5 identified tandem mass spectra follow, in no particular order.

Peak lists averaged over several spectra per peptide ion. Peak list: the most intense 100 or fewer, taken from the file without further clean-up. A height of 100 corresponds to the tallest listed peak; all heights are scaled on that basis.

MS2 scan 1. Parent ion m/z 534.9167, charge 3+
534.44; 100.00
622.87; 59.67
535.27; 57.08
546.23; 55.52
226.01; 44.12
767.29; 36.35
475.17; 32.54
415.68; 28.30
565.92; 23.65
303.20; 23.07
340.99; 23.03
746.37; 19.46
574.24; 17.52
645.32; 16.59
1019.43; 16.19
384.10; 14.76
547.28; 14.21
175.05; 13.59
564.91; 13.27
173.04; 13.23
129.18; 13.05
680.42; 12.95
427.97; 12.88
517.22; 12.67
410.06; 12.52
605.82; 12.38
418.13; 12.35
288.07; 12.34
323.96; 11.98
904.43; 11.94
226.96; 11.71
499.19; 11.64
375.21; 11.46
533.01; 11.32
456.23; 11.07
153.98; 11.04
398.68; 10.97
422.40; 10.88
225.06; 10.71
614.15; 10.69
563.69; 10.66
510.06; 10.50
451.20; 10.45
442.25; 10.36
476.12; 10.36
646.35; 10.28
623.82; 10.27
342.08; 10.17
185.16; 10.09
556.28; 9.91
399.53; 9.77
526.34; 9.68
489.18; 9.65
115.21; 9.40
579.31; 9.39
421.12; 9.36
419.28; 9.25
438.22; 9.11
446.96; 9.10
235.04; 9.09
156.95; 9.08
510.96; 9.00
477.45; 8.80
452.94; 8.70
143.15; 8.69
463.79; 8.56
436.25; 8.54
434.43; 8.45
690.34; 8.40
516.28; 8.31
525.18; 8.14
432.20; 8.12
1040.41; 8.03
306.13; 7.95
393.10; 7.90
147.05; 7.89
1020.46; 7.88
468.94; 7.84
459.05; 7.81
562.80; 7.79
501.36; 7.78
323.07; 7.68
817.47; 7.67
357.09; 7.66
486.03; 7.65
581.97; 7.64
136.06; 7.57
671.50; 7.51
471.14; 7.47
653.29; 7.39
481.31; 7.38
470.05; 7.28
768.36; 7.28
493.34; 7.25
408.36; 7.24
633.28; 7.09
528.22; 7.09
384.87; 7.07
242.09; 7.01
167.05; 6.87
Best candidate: ENDPQDSATVAGDRK
Est. probability: 0.99
Modified residues: none
Assignments:
m/z 147.05: y1
m/z 226.01: b2-H2O
m/z 303.20: y2
m/z 415.68: y12+++
m/z 418.13: y3
m/z 452.94: y9++
m/z 475.17: y4
m/z 476.12: y4 isotope
m/z 528.22: y5-H2O
m/z 546.23: y5
m/z 547.28: y5 isotope
m/z 564.91: b11++
m/z 574.24: y11++
m/z 622.87: y12++
m/z 645.32: y6
m/z 680.42: y13++
m/z 746.37: y7
m/z 817.47: y8
m/z 904.43: y9
m/z 1019.43: y10
m/z 1020.46: y10 isotope

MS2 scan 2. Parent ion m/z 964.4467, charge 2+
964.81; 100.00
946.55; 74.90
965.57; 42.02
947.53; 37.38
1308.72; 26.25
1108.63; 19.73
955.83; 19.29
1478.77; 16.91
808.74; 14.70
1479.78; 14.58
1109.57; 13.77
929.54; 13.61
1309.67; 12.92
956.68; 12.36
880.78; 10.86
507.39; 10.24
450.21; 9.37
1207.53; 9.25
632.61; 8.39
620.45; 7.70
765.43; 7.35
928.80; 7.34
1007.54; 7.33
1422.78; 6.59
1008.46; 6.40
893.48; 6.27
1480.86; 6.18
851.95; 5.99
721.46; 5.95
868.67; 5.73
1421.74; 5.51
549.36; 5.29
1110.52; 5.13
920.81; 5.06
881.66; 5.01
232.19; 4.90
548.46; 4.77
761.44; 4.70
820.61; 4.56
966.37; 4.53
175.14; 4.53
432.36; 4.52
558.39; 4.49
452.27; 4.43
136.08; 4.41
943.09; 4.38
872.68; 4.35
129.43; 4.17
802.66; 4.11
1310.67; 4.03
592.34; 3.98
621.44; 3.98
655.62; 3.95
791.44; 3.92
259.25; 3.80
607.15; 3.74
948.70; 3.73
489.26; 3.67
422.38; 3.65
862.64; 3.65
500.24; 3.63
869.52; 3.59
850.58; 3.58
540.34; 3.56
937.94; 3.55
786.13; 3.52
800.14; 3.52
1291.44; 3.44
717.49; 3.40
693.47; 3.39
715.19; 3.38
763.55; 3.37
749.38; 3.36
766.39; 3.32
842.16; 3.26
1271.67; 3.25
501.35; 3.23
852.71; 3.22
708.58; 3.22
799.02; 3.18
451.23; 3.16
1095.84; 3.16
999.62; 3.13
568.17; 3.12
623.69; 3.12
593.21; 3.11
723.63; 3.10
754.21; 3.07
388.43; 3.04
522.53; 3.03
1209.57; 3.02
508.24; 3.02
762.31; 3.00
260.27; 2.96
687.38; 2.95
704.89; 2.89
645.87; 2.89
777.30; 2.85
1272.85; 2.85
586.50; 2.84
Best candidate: APGSHGLTVTNQGC(cam)C(cam)GVGR
Est. probability: 0.99
Modified residues: carbamidomethylation on C14 and carbamidomethylation on C15
Assignments:
m/z 175.14: y1
m/z 232.19: y2
m/z 388.43: y4
m/z 422.38: a5
m/z 432.36: b5-H2O
m/z 450.21: b5
m/z 451.23: b5 isotope
m/z 489.26: b6-H2O
m/z 507.39: b6
m/z 508.24: b6 isotope
m/z 548.46: y5
m/z 592.34: a7
m/z 620.45: b7
m/z 621.44: b7 isotope
m/z 693.47: a8
m/z 721.46: b8
m/z 765.43: y7
m/z 766.39: y7 isotope
m/z 808.74: y15++
m/z 820.61: b9
m/z 880.78: y17++
m/z 893.48: y8
m/z 955.83: parent-H2O++
m/z 1007.54: y9
m/z 1108.63: y10
m/z 1109.57: y10 isotope
m/z 1207.53: y11
m/z 1308.72: y12
m/z 1309.67: y12 isotope
m/z 1421.74: y13
m/z 1478.77: y14
m/z 1479.78: y14 isotope

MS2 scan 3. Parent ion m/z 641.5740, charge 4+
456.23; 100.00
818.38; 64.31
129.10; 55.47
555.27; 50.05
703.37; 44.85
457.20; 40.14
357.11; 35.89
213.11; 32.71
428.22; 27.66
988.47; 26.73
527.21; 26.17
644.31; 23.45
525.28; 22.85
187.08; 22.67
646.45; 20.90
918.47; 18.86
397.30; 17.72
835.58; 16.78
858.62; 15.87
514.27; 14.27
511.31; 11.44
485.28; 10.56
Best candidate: DKLVVSTSC(cam)SLM(ox)HTAVDLVNETK
Est. probability: 0.90
Modified residues: carbamidomethylation on C9 and oxidation on M12
Assignments:
m/z 129.10: y1-H2O
m/z 357.11: b3
m/z 428.22: a4
m/z 456.23: b4
m/z 457.20: b4 isotope
m/z 525.28: y14+++
m/z 527.21: a5
m/z 555.27: b5
m/z 703.37: y6
m/z 818.38: y7
m/z 858.62: y15-H2O++
m/z 988.47: y9

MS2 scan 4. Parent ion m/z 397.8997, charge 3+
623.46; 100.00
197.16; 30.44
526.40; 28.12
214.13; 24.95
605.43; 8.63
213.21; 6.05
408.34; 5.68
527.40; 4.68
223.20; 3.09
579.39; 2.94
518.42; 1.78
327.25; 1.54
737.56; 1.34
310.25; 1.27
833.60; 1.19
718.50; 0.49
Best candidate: ELVNIPTHIR
Est. probability: 0.90
Modified residues: none
Assignments:
m/z 213.21: y3++
m/z 408.34: y3-NH3
m/z 526.40: y4
m/z 527.40: y4 isotope
m/z 605.43: y5-H2O
m/z 623.46: y5

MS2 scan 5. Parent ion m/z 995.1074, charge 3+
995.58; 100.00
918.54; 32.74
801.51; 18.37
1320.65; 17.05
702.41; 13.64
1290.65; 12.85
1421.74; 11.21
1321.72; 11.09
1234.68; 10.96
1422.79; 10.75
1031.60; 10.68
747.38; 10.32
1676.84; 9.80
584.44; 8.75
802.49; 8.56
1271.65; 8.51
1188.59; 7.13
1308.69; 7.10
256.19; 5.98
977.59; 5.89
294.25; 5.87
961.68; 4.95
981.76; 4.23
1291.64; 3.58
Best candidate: ANYHSEVGSSSSTPSATSDSITAYSDSFK
Est. probability: 0.90
Modified residues: none
Assignments:
m/z 294.25: y2
m/z 702.41: b6
m/z 801.51: b7
m/z 802.49: b7 isotope
m/z 918.54: y8
m/z 1031.60: y9
m/z 1188.59: b12-H2O
m/z 1290.65: b13-NH3
m/z 1291.64: b13-NH3 isotope
m/z 1320.65: y12
m/z 1321.72: y12 isotope
m/z 1421.74: y13
m/z 1422.79: y13 isotope
m/z 1676.84: y16

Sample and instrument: Biological source: Zea mays. The peptide ions were fragmented by HCD. Low-resolution MS/MS; allow 0.5 m/z on fragment masses.